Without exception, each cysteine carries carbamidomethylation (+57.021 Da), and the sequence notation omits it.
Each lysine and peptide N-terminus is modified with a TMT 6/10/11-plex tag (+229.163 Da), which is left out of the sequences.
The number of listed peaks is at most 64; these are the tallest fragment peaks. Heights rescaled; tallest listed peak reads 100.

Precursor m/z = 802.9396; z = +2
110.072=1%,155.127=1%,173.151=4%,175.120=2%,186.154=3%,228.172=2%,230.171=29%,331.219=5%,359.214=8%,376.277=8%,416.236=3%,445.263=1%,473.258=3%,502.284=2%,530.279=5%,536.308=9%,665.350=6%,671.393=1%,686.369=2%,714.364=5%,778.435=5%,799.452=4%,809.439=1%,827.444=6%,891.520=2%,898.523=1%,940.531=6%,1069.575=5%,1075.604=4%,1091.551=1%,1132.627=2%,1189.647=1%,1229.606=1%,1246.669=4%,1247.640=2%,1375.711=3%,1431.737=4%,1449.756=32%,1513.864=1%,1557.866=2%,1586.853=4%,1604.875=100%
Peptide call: EGGGPSLLECK - near certain, 99%
Modified residues: only the fixed ones | Theoretical neutral mass: 1603.8645 Da | Backbone bonds with an ion: 9 of 10 | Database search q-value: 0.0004 | Protein match: Acetoin:2,6-dichlorophenolindophenol oxidoreductase subunit alpha (acoA, P27745) | Protein's organism: Cupriavidus necator | Measured neutral mass: 1603.865 Da
Matched peaks: 230.171 intact tag, 331.219 a1, 359.214 b1, 376.277 y1, 416.236 b2, 445.263 a3, 473.258 b3, 502.284 a4, 530.279 b4, 536.308 y2, 665.350 y3, 686.369 a6, 714.364 b6, 778.435 y4, 799.452 a7, 809.439 b7-H2O, 827.444 b7, 891.520 y5, 940.531 b8, 1069.575 b9, 1075.604 y7, 1132.627 y8, 1189.647 y9, 1229.606 b10, 1246.669 y10, 1604.875 precursor

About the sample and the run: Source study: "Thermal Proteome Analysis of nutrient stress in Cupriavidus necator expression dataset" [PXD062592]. The sample under study is from Cupriavidus necator H16. The study examines how Cupriavidus necator H16 responds to nitrogen limitation, which induces PHA bioplastic production. Cells were grown 48 h in minimal gluconate medium with full or limited ammonium. They were compared by expression proteomics and by TMT-labelled thermal proteome profiling of intact cells across a heat gradient. Conditions of this sample: strain: H16; material: cells. Digestion was done with trypsin. For these measurements the instrument was Q Exactive. The software merged each recognised isotope cluster into one peak at charge 1.